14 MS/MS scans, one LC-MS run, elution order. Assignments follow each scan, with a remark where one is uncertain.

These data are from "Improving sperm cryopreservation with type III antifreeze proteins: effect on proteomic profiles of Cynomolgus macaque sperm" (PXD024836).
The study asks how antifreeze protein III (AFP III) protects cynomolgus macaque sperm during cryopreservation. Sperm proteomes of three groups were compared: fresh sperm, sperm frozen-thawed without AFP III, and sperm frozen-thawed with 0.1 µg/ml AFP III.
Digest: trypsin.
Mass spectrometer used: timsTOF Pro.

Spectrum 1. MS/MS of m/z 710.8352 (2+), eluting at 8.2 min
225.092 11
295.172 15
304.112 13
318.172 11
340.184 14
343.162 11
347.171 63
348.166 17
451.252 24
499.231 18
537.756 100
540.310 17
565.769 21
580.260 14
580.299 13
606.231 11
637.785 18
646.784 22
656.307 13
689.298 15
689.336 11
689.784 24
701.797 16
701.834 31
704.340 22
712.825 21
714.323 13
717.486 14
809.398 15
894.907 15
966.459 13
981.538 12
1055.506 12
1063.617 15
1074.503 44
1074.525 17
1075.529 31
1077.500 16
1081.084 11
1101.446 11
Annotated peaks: none made
Possible peptides: none found
Neutral mass: 1419.656 Da

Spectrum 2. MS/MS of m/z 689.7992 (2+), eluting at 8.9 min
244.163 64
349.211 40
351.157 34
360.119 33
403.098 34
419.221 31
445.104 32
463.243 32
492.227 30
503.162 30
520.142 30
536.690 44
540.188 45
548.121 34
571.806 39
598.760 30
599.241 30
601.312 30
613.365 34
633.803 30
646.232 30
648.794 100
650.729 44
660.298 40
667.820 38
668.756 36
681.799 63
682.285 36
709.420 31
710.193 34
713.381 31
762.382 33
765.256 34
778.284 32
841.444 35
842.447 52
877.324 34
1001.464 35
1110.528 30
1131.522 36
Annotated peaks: y4 at 463.243, y6 +LH at 713.381, y7 +Q at 841.444, y8 +C[Carbamidomethyl] at 1001.464, y8-H2O 2+ at 492.227, b3-H2O at 360.119, b4-H2O at 520.142
Possible peptides:
* ETM[Oxidation]C[Carbamidomethyl]QLHNTTK (0.90)
Backbone bonds with an ion: 4 of 10
Neutral mass: 1377.584 Da

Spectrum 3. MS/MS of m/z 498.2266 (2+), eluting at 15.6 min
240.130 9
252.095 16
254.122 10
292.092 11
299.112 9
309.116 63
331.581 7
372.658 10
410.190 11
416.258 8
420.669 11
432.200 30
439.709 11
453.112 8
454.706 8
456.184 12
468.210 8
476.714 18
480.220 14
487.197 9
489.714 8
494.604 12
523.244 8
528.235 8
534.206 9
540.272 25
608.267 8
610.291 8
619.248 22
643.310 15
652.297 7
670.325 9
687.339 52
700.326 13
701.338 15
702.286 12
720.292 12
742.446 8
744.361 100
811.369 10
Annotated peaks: y4 at 540.272, y5 +F at 687.339, y6 +G at 744.361, b3 +D[Dehydrated]GP at 252.095, b4 +G at 309.116, b5 +F at 456.184, b6 +Y at 619.248, b7 +T at 720.292, y4-NH3 at 523.244, b7-H2O at 702.286, prec-NH3 2+ at 489.714
Possible peptides:
* D[Dehydrated]GPGFYTTR (0.85)
Backbone bonds with an ion: 5 of 8
Neutral mass: 994.439 Da

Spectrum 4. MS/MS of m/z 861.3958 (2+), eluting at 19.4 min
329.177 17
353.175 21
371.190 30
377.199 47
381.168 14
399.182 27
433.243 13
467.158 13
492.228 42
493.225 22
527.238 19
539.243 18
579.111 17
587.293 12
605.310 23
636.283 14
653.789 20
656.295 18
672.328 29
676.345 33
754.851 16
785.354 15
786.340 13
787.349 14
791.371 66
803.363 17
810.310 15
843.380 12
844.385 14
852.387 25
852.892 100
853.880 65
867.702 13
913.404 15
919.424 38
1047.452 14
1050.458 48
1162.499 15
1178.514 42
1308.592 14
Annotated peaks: y3 +TEK at 377.199, y4 +D at 492.228, y5 +I at 605.310, y6 +A at 676.345, y7 +N[Deamidated] at 791.371, y8 +Q at 919.424, y9 +M at 1050.458, y10 +Q at 1178.514, y11 2+ +Q at 653.789, b6 at 672.328, b7 +M at 803.363, y5-H2O at 587.293, b4-NH3 at 399.182, b5-NH3 at 527.238, b7-H2O at 785.354, b7-NH3 at 786.340, b8-H2O at 913.404, prec-H2O 2+ at 852.387, prec-NH3 2+ at 852.892, int SIQ at 329.177
Possible peptides:
* QSSIQQMQN[Deamidated]AIDTEK (0.98)
Backbone bonds with an ion: 9 of 14
Neutral mass: 1720.777 Da

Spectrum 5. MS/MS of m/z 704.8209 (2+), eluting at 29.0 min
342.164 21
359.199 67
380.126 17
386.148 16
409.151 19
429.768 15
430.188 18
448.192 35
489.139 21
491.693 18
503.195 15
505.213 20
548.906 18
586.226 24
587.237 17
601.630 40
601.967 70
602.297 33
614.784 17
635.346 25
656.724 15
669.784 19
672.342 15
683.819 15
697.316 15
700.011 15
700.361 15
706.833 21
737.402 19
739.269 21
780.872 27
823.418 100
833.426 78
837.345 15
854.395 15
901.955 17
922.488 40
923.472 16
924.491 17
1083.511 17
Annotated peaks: y3 +PSR at 359.199, y5 +YL at 635.346, y7 +ST at 823.418, y8 +V at 922.488, b5 at 586.226
Possible peptides:
* DQT[Dehydrated]C[Carbamidomethyl]VSTYLPSR (0.25)
* D[Dehydrated]QTC[Carbamidomethyl]VSTYLPSR (0.15)
The site of the modification is ambiguous.
Neutral mass: 1407.627 Da

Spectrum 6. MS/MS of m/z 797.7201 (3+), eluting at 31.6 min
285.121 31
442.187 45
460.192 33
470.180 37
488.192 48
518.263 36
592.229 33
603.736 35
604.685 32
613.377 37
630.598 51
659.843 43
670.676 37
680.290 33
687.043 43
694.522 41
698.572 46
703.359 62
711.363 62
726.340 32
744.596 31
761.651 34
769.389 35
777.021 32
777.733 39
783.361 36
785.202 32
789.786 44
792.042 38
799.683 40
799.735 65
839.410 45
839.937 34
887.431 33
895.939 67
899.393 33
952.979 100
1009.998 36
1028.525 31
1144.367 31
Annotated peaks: y8 at 769.389, y13 2+ at 659.843, y14 2+ +S at 703.359, y18 2+ at 895.939, y20 2+ +DL at 1009.998, y21 3+ +L at 711.363, b5 at 488.192, y18-NH3 2+ at 887.431, b5-H2O at 470.180, prec-NH3 3+ at 792.042
Possible peptides:
* DGSLDLNAAESGVQHKPSAPQGGR (0.90)
Backbone bonds with an ion: 7 of 23
Neutral mass: 2390.138 Da

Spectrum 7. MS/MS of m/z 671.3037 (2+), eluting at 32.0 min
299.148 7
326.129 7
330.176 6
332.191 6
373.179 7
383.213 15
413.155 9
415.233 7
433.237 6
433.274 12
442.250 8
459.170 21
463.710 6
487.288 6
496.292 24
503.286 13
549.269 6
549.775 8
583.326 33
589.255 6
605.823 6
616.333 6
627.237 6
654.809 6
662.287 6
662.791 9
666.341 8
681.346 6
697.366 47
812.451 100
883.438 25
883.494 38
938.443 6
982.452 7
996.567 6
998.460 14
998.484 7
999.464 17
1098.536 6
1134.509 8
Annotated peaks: y3 +AHR at 383.213, y4 +I at 496.292, y5 +S at 583.326, y6 +N at 697.366, y7 +W at 883.438, y8 +D at 998.484, y9 2+ +V at 549.269, b4 at 459.170, b3-H2O at 326.129, b5-H2O at 627.237, prec-H2O 2+ at 662.287, prec-NH3 2+ at 662.791, y9 2+ isotope at 549.775
Possible peptides:
* EDVDWNSIAHR (0.99)
Backbone bonds with an ion: 7 of 10
Neutral mass: 1340.593 Da

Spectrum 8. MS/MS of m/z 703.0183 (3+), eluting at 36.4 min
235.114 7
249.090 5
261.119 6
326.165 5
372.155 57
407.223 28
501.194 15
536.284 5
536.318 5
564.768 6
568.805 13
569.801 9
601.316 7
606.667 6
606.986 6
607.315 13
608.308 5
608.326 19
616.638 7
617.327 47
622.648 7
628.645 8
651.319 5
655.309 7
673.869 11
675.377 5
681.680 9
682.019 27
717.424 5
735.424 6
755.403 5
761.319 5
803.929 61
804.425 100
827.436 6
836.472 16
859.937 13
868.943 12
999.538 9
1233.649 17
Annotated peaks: y3 +PYK at 407.223, y6 +SLK at 735.424, y7 +T at 836.472, y8 +Y at 999.538, y9 2+ +H at 568.805, y10 +P at 1233.649, y10 2+ at 617.327, y11 2+ +I at 673.869, y12 2+ +Y at 755.403, y13 2+ +P at 803.929, b3 +[Glu->pyro-Glu]-ELM[Oxidation] at 372.155, b4 +E at 501.194, b6 +PY at 761.319, y6-H2O at 717.424, y10-H2O 2+ at 608.326, y14-NH3 2+ at 859.937, prec-CH4SO 3+ at 681.680, int PH at 235.114, int PY at 261.119, int PYIPH at 608.308, y13 2+ isotope at 804.425
Possible peptides:
* [Glu->pyro-Glu]-ELM[Oxidation]EPYIPHYTSLKPYK (0.75)
Neutral mass: 2106.033 Da

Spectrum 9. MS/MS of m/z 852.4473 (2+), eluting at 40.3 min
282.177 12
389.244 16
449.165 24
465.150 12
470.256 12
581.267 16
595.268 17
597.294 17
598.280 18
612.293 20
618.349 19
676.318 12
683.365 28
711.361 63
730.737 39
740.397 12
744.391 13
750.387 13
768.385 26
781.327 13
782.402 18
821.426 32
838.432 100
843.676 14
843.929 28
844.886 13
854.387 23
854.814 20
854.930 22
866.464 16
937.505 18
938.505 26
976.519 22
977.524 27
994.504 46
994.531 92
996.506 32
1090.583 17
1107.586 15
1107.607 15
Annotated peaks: none made
Possible peptides: unknown
Neutral mass: 1702.880 Da

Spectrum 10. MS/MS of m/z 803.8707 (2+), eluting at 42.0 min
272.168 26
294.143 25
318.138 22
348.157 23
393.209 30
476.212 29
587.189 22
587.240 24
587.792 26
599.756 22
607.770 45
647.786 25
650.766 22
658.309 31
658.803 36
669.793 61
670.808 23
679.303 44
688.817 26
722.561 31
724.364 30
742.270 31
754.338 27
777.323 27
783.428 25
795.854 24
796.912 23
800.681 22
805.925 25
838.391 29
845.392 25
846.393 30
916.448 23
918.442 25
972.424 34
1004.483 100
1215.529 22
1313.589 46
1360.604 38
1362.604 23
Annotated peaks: y2 +QF at 294.143, y3 +V at 393.209, y8 at 916.448, y12 at 1360.604, y13 2+ +F at 754.338, b4 at 476.212, b11 2+ at 607.770, b12 +V at 1313.589, b5-NH3 at 587.240
Possible peptides:
* VFNDQSASDHIVQF (0.85)
Backbone bonds with an ion: 6 of 13
Neutral mass: 1605.727 Da

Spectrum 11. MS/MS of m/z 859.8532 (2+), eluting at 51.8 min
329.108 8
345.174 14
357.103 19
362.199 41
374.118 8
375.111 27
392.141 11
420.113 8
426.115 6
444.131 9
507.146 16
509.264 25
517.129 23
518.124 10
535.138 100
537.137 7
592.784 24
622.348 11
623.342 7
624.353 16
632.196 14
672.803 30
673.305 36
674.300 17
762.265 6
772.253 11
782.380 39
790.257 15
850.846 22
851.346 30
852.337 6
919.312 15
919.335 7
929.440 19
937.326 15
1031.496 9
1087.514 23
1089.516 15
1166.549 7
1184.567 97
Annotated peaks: y3 +QSK at 362.199, y4 +F at 509.264, y5 +L at 622.348, y6 +C[Carbamidomethyl] at 782.380, y7 +F at 929.440, y9 +GT at 1087.514, y10 +P at 1184.567, y10 2+ at 592.784, y11 2+ +C[Carbamidomethyl] at 672.803, b4 at 375.111, b5 +C[Carbamidomethyl] at 535.138, b6 +P at 632.196, b8 +GT at 790.257, b9 +F at 937.326, y3-NH3 at 345.174, y10-H2O at 1166.549, b4-H2O at 357.103, b5-H2O at 517.129, b8-H2O at 772.253, b9-H2O at 919.312, a5 at 507.146, a8 at 762.265, prec-H2O 2+ at 850.846, prec-NH3 2+ at 851.346, int GSDC[Carbamidomethyl] at 420.113, y11 2+ isotope at 673.305
Possible peptides:
* N[Deamidated]GSDC[Carbamidomethyl]PGTFC[Carbamidomethyl]LFQSK (0.99)
Backbone bonds with an ion: 8 of 14
Neutral mass: 1717.692 Da

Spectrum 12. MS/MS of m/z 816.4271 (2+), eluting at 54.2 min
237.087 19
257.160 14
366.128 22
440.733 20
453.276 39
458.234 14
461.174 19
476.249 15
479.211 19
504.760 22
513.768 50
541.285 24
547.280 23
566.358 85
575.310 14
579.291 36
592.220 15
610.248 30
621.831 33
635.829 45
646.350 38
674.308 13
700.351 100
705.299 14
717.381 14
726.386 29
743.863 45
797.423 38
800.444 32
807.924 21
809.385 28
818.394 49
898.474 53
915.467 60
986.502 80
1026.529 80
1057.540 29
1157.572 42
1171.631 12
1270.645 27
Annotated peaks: y8 at 800.444, y9 +N[Deamidated] at 915.467, y9 2+ at 458.234, y11 +AA at 1057.540, b6 at 575.310, b7 +A at 646.350, b8 +A at 717.381, b11 +N[Deamidated]GP at 986.502, y7-NH3 at 726.386, prec-NH3 2+ at 807.924
Possible peptides:
* VAFGSLAAN[Deamidated]GPTALVDK (0.30)
Neutral mass: 1630.840 Da

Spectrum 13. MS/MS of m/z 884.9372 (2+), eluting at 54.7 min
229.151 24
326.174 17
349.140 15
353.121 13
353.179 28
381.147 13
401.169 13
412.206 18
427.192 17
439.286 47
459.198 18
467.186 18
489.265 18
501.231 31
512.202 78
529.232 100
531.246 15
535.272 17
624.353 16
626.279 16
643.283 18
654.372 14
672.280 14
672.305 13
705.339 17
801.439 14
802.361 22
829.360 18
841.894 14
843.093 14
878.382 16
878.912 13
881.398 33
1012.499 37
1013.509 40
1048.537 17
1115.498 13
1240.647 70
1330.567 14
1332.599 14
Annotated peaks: y2 +PL at 229.151, y4 +PL at 439.286, y6 +QS at 654.372, y12 at 1240.647, b4 at 401.169, b6 +GA at 529.232, b7 +P at 626.279, b10 +PGT at 881.398, b12 +AY at 1115.498, b6-NH3 at 512.202, a6 at 501.231, int PPGT at 353.179
Possible peptides:
* NTNAGAPPGTAYQSPLPL (0.90)
Backbone bonds with an ion: 7 of 17
Neutral mass: 1767.860 Da

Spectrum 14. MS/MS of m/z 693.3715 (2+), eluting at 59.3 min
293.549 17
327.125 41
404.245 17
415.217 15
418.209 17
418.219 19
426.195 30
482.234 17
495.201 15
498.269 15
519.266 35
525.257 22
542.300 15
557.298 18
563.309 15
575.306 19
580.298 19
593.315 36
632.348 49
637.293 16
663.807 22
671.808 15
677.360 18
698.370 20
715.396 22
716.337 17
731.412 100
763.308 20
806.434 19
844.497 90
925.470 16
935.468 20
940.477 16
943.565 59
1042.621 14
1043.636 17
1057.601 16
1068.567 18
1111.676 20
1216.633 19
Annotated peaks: y7 at 806.434, y8 +E at 935.468, y10 2+ +HL at 593.315, b5 at 580.298, b9 at 1068.567, b10 2+ +G at 563.309
Possible peptides:
* SLHLEDLFIGNK (0.45)
Neutral mass: 1384.728 Da